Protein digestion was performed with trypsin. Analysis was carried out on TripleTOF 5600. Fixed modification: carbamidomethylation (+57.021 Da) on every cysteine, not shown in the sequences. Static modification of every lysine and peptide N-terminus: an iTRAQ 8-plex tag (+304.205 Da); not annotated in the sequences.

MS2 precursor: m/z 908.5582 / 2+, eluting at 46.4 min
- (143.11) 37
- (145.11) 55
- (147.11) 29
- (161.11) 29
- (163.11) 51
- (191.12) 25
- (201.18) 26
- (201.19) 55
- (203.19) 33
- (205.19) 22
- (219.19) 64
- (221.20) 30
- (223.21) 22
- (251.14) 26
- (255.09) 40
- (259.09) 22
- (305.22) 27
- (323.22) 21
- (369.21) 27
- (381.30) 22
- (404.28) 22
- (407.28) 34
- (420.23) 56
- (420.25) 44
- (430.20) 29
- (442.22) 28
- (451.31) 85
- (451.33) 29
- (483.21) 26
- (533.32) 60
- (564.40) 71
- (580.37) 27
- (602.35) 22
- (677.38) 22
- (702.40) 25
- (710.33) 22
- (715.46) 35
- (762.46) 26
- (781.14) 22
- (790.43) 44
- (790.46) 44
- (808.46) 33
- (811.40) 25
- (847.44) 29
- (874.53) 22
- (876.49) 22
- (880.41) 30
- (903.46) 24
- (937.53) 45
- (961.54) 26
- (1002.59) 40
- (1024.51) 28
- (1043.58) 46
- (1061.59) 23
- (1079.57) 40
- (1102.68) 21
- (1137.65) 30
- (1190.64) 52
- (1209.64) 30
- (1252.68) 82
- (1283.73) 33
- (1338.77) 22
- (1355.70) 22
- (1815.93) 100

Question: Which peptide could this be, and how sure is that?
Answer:
* DLSGLFSLDLK, 0.99

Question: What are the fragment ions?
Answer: 451.31 = y1, 564.40 = y2, 1283.73 = y9, 420.23 = b1, 533.32 = b2, 677.38 = b4, 790.46 = b5, 937.53 = b6, 1137.65 = b8, 1252.68 = b9, 602.35 = b3-H2O, 762.46 = a5

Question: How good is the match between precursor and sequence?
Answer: The calculated m/z equals 908.5374; accordingly, the error equals +22.9 ppm.